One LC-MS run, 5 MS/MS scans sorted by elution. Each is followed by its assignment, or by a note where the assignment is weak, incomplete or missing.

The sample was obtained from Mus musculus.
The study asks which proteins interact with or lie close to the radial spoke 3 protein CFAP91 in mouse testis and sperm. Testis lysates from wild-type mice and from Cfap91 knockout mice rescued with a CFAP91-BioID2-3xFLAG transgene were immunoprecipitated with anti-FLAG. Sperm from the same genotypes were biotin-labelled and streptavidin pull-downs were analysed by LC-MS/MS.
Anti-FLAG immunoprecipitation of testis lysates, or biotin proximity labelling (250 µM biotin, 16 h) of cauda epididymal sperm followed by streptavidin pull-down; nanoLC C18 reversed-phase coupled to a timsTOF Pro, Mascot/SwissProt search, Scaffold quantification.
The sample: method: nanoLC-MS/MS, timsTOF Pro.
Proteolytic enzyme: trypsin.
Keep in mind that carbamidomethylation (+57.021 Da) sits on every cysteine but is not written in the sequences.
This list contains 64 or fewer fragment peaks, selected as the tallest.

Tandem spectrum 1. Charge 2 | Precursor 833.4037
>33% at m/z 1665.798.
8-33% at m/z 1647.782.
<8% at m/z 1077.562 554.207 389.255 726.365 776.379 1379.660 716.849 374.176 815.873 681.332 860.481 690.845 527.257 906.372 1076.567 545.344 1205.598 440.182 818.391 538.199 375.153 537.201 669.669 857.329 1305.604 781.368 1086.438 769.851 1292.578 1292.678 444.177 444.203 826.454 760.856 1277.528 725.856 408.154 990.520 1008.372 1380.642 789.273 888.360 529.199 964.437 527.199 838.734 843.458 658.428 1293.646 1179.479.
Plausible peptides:
  NTASSESESDLGVNKK, probability 99%
Error: +4.5 ppm
Matched intensity: 64%
Backbone bonds with an ion: 9 of 15
Protein match: Cylicin-1 (Cylc1, A0A1B0GR13)
Measured neutral mass: 1664.793 Da
Annotation: 1665.798 -> precursor+, 389.255 -> y3+, 776.379 -> y15++, 1379.660 -> y13+, 716.849 -> y14-H2O++, 681.332 -> y13-H2O++, 860.481 -> y8+, 1076.567 -> y10+, 545.344 -> y5+, 1205.598 -> y11+, 444.177 -> b5-NH3+, 1277.528 -> b13+, 725.856 -> y14++, 1008.372 -> b10+, 843.458 -> y8-NH3+, 658.428 -> y6+

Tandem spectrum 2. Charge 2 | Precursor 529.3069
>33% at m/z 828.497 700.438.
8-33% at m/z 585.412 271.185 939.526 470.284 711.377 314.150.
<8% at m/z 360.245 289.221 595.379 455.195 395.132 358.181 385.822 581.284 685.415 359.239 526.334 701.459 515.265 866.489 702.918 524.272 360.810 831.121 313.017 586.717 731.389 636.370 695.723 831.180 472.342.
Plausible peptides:
  TQQDILALR, probability 95%
Error: +6.1 ppm
Matched intensity: 56%
Backbone bonds with an ion: 4 of 8
Protein match: Dynein regulatory complex protein 10 (Iqcd, Q9D3V1)
Measured neutral mass: 1056.599 Da
Annotation: 828.497 -> y7+, 700.438 -> y6+, 585.412 -> y5+, 939.526 -> y8-NH3+, 455.195 -> b4-H2O+, 359.239 -> y3+

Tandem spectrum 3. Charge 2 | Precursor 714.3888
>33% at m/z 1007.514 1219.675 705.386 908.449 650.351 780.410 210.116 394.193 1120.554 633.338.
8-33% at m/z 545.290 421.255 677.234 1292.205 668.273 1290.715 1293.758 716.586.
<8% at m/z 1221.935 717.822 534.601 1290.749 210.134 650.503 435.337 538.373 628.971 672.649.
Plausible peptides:
  HAVLVEEFSQIR, probability 90%
Error: +4.3 ppm
Matched intensity: 60%
Backbone bonds with an ion: 5 of 11
Protein match: Dynein regulatory complex protein 10 (Iqcd, Q9D3V1)
Measured neutral mass: 1426.763 Da
Annotation: 1007.514 -> y8+, 1219.675 -> y10+, 705.386 -> precursor-H2O++, 908.449 -> y7+, 650.351 -> y5+, 633.338 -> y5-NH3+, 421.255 -> b4+, 1290.715 -> y11+

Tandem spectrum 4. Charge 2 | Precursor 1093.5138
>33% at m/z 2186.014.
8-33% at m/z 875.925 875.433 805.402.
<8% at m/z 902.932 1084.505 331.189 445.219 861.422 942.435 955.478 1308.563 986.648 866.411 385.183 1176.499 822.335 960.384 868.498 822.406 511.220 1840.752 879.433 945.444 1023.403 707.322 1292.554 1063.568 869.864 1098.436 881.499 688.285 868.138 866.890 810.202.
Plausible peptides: not identified
Measured neutral mass: 2185.013 Da

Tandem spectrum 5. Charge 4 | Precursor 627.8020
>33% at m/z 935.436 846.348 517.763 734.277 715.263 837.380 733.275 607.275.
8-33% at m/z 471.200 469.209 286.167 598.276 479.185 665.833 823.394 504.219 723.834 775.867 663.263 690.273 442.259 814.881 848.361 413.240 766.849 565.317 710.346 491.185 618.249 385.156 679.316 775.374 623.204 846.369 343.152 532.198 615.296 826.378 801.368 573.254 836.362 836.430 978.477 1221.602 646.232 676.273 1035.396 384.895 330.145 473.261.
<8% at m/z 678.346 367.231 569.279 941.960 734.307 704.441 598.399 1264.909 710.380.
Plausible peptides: unknown
Measured neutral mass: 2507.179 Da